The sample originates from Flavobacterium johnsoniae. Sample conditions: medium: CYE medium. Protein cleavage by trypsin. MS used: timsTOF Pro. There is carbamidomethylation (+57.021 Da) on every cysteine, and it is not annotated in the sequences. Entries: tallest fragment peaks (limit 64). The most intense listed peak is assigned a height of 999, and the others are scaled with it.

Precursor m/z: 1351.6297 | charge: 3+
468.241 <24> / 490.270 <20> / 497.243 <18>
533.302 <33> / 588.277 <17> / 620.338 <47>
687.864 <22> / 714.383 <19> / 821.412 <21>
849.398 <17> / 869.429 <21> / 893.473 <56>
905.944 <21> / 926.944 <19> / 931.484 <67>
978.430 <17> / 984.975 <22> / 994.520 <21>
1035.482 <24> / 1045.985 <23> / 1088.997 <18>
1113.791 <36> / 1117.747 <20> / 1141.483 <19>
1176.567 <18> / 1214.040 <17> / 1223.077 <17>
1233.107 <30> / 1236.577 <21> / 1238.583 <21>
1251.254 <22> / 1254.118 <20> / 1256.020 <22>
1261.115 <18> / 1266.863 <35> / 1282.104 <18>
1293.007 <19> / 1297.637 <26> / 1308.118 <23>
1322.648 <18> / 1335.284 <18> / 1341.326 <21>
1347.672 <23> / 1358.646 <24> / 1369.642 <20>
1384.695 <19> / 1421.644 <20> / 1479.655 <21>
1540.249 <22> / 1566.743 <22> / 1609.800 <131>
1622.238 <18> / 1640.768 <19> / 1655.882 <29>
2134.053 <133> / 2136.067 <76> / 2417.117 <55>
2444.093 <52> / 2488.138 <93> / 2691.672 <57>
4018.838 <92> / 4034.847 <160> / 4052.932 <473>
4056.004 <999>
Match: GLSIDLGGAFNMDFQATNSFNDQPAGSTTTTTTASGTTVR
Chance of being right: 0.90
Molecular formula: C170H266N48O65S; Share of listed intensity explained: 17%; Backbone bonds with an ion: 13 of 39; Source protein: Porin (Fjoh_1779, A5FJ03); Protein's organism: Flavobacterium johnsoniae; Observed mass: 4051.867 Da
Identified fragments: y5 533.30 | y6 620.34 | y9 893.47 | y10 994.52 | y13 1297.64 | y14 1384.70 | y17 1609.80 | y18²⁺ 869.43 | y19²⁺ 926.94 | y26²⁺ 1308.12 | b10 931.48 | b12 1176.57 | b15 1566.74 | b23 2444.09 | b5-H2O 468.24 | b14-NH3 1421.64